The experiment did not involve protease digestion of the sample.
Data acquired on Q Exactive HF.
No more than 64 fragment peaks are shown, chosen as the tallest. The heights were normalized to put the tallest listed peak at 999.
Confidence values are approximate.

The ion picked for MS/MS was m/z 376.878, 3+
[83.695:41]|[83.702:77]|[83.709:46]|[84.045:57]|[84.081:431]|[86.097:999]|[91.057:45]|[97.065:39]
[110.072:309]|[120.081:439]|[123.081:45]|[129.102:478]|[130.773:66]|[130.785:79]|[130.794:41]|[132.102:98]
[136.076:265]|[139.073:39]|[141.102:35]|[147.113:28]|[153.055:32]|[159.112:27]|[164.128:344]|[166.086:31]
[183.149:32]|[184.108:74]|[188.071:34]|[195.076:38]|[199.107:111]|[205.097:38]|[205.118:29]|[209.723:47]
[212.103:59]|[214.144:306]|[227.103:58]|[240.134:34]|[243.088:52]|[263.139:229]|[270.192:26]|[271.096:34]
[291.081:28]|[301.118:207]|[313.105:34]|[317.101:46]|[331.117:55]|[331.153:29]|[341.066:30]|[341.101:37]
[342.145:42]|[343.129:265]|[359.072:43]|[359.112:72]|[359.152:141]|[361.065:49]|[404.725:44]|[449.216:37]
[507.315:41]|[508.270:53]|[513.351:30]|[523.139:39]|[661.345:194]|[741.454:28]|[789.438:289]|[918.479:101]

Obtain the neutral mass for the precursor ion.
A neutral mass of 1127.612 Da follows from (m/z − 1.00728) × 3.

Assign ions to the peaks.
{"84.05": "E-H2O immonium", "84.08": "K-NH3 immonium", "86.10": "L/I immonium", "132.10": "y1", "183.15": "a2", "263.14": "y2", "508.27": "y8^2+", "661.35": "y5", "789.44": "y6", "918.48": "y7"}

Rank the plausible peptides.
LPEKNRQML
Posterior probability: 99%
Close rivals: none